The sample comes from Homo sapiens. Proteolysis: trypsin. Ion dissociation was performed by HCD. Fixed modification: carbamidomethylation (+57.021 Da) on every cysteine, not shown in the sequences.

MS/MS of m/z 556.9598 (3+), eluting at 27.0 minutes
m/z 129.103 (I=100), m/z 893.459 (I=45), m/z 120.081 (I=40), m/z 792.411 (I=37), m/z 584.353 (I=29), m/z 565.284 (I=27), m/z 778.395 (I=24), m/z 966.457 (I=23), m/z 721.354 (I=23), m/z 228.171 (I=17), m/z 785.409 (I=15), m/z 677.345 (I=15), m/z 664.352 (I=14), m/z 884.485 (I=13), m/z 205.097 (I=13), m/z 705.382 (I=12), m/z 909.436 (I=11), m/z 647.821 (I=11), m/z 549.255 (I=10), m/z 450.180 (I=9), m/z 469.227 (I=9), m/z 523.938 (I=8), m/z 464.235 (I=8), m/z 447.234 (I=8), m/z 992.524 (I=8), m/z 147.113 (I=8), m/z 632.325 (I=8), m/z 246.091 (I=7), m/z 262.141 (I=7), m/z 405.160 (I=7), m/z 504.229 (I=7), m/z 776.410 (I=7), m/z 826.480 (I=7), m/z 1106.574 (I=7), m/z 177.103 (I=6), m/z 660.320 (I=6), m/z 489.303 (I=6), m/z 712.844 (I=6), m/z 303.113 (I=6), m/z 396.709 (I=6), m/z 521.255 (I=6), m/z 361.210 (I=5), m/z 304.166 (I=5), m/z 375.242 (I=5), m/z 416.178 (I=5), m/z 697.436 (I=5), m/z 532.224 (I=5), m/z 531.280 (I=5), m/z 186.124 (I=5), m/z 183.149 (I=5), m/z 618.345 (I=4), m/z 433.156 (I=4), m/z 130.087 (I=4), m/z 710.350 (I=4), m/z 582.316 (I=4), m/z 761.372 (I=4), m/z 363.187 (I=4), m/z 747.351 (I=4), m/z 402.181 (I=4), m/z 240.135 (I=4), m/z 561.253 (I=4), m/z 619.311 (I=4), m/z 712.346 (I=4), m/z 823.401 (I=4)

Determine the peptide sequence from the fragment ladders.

From precursor m/z 556.9598 and charge 3+, the neutral mass comes to 1667.858 Da.

From the C-terminus, the y series, with water plus one proton (19.018) as its origin:
y1 147.113: +128.095 = K
y2 262.141: +115.028 = D
y3 361.210: +99.069 = V
y4 489.303: +128.093 = K
y5 618.345: +129.042 = E
y6 705.382: +87.037 = S
y7 792.411: +87.029 = S
y8 893.459: +101.048 = T
y9 992.524: +99.065 = V
y10 1106.574: +114.050 = N
Last y ion to whole peptide (MH+): 562.29 = a gap, not read here

Stepping through the b ions from the N-terminus, beginning from a proton (1.007):
b2 228.171: +227.164 = a gap, perhaps K + V
b3 375.242: +147.071 = F
b? 677.345: +302.103 = a gap, not read here
b? 776.410: +99.065 = V

Across the two ladders, b 375.242 to the complement of y 1106.574: 188.06 = a gap, perhaps G + M

These singly charged ions give only part of the sequence: [gap 227.164]F[gap 188.06]NVTSSEKVDK.

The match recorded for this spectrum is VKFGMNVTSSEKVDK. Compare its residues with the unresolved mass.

VK accounts for the 227.164 gap (calc. 227.163).
GM accounts for the 188.06 gap (calc. 188.062).
Peptide mass: 1667.855 Da (calculated).

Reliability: firm, 99%
Annotated peaks:
mz,ion
147.113,y(1)+
262.141,y(2)+
361.210,y(3)+
489.303,y(4)+
618.345,y(5)+
705.382,y(6)+
792.411,y(7)+
396.709,y(7)++
893.459,y(8)+
447.234,y(8)++
992.524,y(9)+
1106.574,y(10)+
619.311,y(11)++
647.821,y(12)++
721.354,y(13)++
785.409,y(14)++
523.938,y(14)+++
228.171,b(2)+
375.242,b(3)+
677.345,b(6)+
776.410,b(7)+
129.103,y(1)-H2O+
130.087,y(1)-NH3+
712.346,y(13)-H2O++
712.844,y(13)-NH3++
660.320,b(6)-NH3+
177.103,internal FG-CO
205.097,internal FG
246.091,internal MN
303.113,internal GMN
402.181,internal GMNV
405.160,internal TSSE
450.180,internal FGMN
464.235,internal KFGM
120.081,imm F